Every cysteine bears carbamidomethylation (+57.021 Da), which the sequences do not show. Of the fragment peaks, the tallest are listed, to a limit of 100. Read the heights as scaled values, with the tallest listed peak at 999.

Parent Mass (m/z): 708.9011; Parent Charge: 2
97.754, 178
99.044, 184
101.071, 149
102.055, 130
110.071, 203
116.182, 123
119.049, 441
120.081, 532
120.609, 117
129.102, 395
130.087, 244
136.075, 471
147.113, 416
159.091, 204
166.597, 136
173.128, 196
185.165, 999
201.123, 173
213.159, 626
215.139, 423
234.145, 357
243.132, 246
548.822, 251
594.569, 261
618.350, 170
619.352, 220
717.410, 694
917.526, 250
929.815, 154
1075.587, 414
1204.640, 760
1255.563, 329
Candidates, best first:
1) IVEGTSIVGDIVSK, secure, 99%
Modifications: none; Formula: C62H109N15O22; Calculated monoisotopic mass: 1415.7872 Da; Precursor mass error: +0.3 ppm; Share of listed intensity explained: 56%; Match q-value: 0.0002; Measured neutral mass: 1415.788 Da; Stretches of unproven order: I1-V2, G4-T5, S6-I7, G9-V12
What each peak is: 147.113 (y1+), 234.145 (y2+), 618.350 (y6+), 717.410 (y7+), 917.526 (y9+), 1075.587 (y11+), 1204.640 (y12+), 213.159 (b2+), 129.102 (y1-H2O+), 130.087 (y1-NH3+), 185.165 (a2+), 173.128 (int(SI-CO)), 201.123 (int(SI)), 102.055 (Imm-E)

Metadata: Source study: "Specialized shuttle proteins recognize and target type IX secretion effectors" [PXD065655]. The sample was prepared from Flavobacterium johnsoniae. Conditions of this sample: strain: CJ1827 (streptomycin-resistant derivative of ATCC 17061); material: cell lysate; medium: Casitone Yeast Extract (CYE); extract: anti-GFP co-immunoprecipitation after DSSO cross-linking. The digestion used trypsin. What were the spectra measured on? Q Exactive Plus. The peak lists were processed by MaxQuant, which moves fragments of known charge to their 1+ m/z.